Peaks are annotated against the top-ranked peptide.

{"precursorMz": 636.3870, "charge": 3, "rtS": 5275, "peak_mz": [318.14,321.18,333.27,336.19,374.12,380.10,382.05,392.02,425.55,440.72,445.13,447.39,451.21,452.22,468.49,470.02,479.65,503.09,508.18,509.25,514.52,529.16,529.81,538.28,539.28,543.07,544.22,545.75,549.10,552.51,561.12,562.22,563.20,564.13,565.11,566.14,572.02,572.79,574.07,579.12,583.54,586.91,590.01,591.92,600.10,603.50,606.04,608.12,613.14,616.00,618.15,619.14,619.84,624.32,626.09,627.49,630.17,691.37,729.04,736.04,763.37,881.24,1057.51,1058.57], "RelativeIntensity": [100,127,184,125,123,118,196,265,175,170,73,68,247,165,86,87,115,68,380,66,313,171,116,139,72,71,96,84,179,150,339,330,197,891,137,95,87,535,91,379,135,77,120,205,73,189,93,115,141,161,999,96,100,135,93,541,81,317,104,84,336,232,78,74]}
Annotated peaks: 451.21 is y1 +K(tmtpro), 508.18 is y2 +G, 579.12 is y3 +A, 763.37 is y5 +PS, 479.65 is b7^2, 1057.51 is b8 +V, 529.16 is b8^2, 572.79 is b9^2 +S, 544.22 is b3-H2O, 691.37 is b12-H2O^2, 729.04 is b13^2 or y13-NH3^2, 509.25 is y2+i
Possible peptides: {"(tmtpro)-EAGLILGVSPSAGK(tmtpro)": "99%"}
Mods: a TMTpro tag on the N-terminus and a TMTpro tag on K14
Calculated mass: 1906.1385 Da
Bond coverage: 6 of 13
Precursor neutral mass: 1906.139 Da
Residues the ladder does not order: E1-G7, P10-S11

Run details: Biological source: Homo sapiens. The proteins underwent trypsin digestion. Instrument = Orbitrap Fusion Lumos; fragmentation = CID. Fragment tolerance: 0.5 m/z.